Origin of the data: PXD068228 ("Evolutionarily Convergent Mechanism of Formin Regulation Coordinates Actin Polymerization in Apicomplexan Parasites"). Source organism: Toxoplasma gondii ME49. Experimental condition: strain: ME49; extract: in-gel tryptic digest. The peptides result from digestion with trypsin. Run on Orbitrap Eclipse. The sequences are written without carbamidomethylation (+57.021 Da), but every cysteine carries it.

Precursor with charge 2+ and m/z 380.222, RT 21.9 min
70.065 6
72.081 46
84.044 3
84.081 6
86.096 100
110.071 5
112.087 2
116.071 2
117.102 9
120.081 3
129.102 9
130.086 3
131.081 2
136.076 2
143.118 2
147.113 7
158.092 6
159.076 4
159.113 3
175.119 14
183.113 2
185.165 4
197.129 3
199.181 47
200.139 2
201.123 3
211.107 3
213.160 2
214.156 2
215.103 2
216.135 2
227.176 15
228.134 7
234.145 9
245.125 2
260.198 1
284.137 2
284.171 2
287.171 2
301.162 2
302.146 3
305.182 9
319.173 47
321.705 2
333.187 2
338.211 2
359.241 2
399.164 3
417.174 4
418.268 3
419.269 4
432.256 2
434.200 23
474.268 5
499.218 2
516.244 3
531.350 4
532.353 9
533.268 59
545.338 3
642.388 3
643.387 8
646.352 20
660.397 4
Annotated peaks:
* 175.119 = y1
* 319.173 = y3
* 434.200 = y4
* 533.268 = y5
* 646.352 = y6
* 227.176 = b2
* 158.092 = y1-17
* 245.125 = y2-17
* 301.162 = y3-18
* 302.146 = y3-17
* 417.174 = y4-17
* 516.244 = y5-17
* 199.181 = a2
* 185.165 = internal-LV-28
* 213.160 = internal-LV
* 215.103 = internal-VD
* 72.081 = imm. V
* 86.096 = imm. L/I
* 112.087 = imm. R-17
Rank 1: LLVDGSR
Conf.: 0.99
Molecular formula: C32H58N10O11
Theoretical neutral mass: 758.4287 Da
Explained intensity: 70%
Bond coverage: 5 of 6
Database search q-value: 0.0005
Taxon: Toxoplasma gondii
Measured neutral mass: 758.429 Da
Order not shown by the fragments: G5-S6